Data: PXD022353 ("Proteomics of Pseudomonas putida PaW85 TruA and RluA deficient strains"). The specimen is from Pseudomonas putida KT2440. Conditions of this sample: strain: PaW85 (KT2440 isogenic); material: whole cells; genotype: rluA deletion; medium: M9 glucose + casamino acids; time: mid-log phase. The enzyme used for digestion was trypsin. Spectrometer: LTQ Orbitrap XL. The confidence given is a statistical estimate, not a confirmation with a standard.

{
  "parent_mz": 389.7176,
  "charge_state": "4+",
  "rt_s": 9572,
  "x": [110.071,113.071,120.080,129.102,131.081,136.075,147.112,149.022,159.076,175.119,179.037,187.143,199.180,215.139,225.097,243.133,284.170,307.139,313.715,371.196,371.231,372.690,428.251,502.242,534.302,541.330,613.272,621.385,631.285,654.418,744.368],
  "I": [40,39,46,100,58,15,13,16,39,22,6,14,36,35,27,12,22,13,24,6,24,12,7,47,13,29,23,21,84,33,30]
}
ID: GTLLKDALLEMSHK
Est. probability: 0.99
Elemental formula: C68H118N18O21S | Calculated mass: 1554.8440 Da | Error: -1.7 ppm | Explained intensity: 64% | Bond coverage: 7 of 13 | Protein's organism: Pseudomonas putida
Matched peaks: 110.071 (imm(H)), 129.102 (y1-H2O), 131.081 (a2), 147.112 (y1), 159.076 (b2), 187.143 (internal TL-CO), 215.139 (internal TL), 225.097 (internal SH), 243.133 (internal LE), 284.170 (y2), 307.139 (y5-H2O(2+)), 371.196 (y3), 372.690 (y6(2+)), 428.251 (internal LKDA), 502.242 (y4), 613.272 (y5-H2O), 631.285 (y5), 744.368 (y6)